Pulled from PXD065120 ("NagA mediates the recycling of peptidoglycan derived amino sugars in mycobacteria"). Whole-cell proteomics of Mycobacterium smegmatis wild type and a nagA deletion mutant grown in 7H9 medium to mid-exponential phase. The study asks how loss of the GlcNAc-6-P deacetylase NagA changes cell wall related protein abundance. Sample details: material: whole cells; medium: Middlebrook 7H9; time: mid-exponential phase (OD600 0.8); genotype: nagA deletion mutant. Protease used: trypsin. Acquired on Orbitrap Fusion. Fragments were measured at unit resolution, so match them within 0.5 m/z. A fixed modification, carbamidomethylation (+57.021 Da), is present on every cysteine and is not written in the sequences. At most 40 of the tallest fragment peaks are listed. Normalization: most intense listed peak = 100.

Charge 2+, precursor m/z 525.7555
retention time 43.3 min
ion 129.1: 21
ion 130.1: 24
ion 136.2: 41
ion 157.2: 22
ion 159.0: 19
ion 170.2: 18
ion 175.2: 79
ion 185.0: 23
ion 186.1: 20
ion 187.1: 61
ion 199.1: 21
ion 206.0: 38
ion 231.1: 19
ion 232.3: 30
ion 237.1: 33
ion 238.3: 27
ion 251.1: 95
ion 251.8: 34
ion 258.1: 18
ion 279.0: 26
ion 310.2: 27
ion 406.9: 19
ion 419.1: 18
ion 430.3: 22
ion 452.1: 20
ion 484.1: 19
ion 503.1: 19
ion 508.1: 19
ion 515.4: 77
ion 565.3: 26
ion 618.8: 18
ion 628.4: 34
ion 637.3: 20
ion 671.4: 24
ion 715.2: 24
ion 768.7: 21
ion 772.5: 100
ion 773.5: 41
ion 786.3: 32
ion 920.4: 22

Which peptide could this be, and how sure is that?
MFGSLPEGGR - confident, 99%

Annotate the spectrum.
175.2 [y1], 232.3 [y2], 515.4 [y5], 258.1 [y5 2+], 628.4 [y6], 772.5 [y8], 157.2 [y1-H2O], 251.1 [a2], 773.5 [y8 M+1]